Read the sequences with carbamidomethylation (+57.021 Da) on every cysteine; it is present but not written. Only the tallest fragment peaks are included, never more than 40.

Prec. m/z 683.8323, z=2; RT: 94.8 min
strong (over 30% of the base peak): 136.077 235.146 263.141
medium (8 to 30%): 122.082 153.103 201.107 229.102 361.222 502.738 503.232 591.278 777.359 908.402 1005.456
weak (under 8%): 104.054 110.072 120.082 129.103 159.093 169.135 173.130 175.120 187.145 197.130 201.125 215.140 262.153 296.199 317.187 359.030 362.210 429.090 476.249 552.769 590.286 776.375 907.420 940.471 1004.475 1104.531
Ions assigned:
175.12 → y1+
262.15 → y2+
361.22 → y3+
476.25 → y4+
591.28 → y5+
777.36 → y6+
908.40 → y7+
1005.46 → y8+
503.23 → y8++
1104.53 → y9+
552.77 → y9++
263.14 → b2+
362.21 → b3+
235.15 → a2+
169.14 → VP-CO internal
197.13 → VP internal
201.11 → PM-CO internal
229.10 → PM internal
296.20 → VVP internal
104.05 → immonium M
136.08 → immonium Y
159.09 → immonium W
Best candidate: YVVPMWN[Deamidated]DVSR [confident, 99%]
Modifications: deamidation on N7
Theoretical neutral mass: 1365.6387 Da
Bond coverage: 9 of 10
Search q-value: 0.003
Measured neutral mass: 1365.650 Da
Order not fixed by the main ion series: Y1-V2

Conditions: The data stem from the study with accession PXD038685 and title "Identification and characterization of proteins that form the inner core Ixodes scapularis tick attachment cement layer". Species listed for the study: Ixodes scapularis and Oryctolagus cuniculus. The sample: extract: urea protein extract, trypsin digest. Proteolytic enzyme: trypsin. Note that the instrument was Q Exactive HF.